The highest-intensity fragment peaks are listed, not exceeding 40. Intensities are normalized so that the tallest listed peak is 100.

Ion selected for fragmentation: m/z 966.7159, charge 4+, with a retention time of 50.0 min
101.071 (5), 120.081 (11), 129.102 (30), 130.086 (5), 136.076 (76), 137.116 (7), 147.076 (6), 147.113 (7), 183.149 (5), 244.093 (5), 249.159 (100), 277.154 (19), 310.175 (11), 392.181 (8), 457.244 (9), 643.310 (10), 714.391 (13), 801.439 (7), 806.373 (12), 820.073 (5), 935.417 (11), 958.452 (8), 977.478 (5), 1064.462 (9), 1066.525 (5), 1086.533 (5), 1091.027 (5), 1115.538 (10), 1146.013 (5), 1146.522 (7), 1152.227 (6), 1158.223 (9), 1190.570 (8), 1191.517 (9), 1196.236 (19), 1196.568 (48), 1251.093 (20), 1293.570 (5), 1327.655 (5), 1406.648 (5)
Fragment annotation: {"y1": 147.113, "y2": 310.175, "y3": 457.244, "y5": 643.310, "y6": 806.373, "y7": 935.417, "y8": 1064.462, "y10": 1293.570, "y11": 1406.648, "y18++": 1146.013, "y20++": 1251.093, "y29+++": 1196.236, "b2": 277.154, "b3": 392.181, "y1-H2O": 129.102, "y1-NH3": 130.086, "y2-NH3++": 147.076, "b9-H2O": 1115.538, "b22-NH3++": 1327.655, "a2": 249.159, "internal-DQ": 244.093, "immonium Q": 101.071, "immonium F": 120.081, "immonium Y": 136.076, "y18++ iso1": 1146.522, "y29+++ iso1": 1196.568}
Match: YIDQEELNKTKPIWTRNPDDITQEEYGEFYK at M+1, probability 85%
Theoretical neutral mass: 3861.8374 Da
Share of listed intensity explained: 83%
Bond coverage: 13 of 30
Protein match: Heat shock protein HSP 90-beta (HSP90AB1, P08238)
Position in protein: 276-306
Neutral mass: 3862.834 Da (M+1 peak)
Residues whose order the peaks leave open: Y1-I2, Q4-K11, P12-I13, W14-D20, T22-Q23, G27-E28

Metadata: Taxon: Homo sapiens. Recorded for this sample: material: cell lysate; method: SILAC, Q Exactive; silac pair: MCF-10A vs MCF-7. Proteins were proteolysed with trypsin. Tandem mass spectra were obtained by HCD.